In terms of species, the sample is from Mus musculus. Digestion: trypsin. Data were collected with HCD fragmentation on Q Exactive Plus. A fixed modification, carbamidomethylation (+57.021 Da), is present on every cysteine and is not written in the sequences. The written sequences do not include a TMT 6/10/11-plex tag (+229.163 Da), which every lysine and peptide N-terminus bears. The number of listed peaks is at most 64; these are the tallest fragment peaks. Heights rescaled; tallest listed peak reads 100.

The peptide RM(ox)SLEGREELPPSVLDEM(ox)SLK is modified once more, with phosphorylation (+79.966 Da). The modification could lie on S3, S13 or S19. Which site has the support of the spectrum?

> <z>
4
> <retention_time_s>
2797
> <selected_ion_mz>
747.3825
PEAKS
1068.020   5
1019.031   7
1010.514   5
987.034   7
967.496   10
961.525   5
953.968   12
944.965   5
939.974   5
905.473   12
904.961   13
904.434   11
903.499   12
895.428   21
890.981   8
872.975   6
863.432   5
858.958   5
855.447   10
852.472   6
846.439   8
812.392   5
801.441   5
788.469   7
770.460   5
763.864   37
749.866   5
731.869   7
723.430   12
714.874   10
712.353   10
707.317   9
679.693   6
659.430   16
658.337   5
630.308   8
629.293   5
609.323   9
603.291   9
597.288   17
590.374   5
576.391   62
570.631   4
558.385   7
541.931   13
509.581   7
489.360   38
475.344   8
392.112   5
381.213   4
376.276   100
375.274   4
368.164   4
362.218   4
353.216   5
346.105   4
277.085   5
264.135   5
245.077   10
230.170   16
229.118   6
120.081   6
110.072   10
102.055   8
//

Localized to S3: RM(ox)S(ph)LEGREELPPSVLDEM(ox)SLK. The site that agrees with b11+++ at 541.931, b9++ at 707.317 and b10++ at 763.864 is S3 and not S13. Checked against b11+++ at 541.931, y3 at 576.391 and b10++ at 763.864: S3 fits, no fit for S19.

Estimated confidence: high
Peak labels: [(102.06, "imm(E)"), (229.12, "int. LD"), (230.17, "whole tag"), (245.08, "int. DE"), (277.09, "int. EM(ox)"), (353.22, "y4-H2O++"), (362.22, "y4++"), (376.28, "y1"), (381.21, "int. PPSV"), (392.11, "int. DEM(ox)"), (489.36, "y2"), (509.58, "b10+++"), (541.93, "b11+++"), (558.39, "y3-H2O"), (576.39, "y3"), (603.29, "b13+++"), (609.32, "int. PPSVLD"), (658.34, "b9-H3PO4++"), (659.43, "y4-CH4SO"), (707.32, "b9++"), (712.35, "b16+++"), (714.87, "b10-H3PO4++"), (723.43, "y4"), (763.86, "b10++"), (788.47, "y5-CH4SO"), (812.39, "b11++"), (852.47, "y5"), (855.45, "b13-H3PO4++"), (895.43, "b13-H2O++"), (903.50, "y6-CH4SO"), (904.43, "b13++"), (944.97, "b14-H2O++"), (953.97, "b14++"), (961.53, "b15-H3PO4++"), (967.50, "y6"), (1010.51, "b15++"), (1019.03, "b16-H3PO4++"), (1068.02, "b16++")]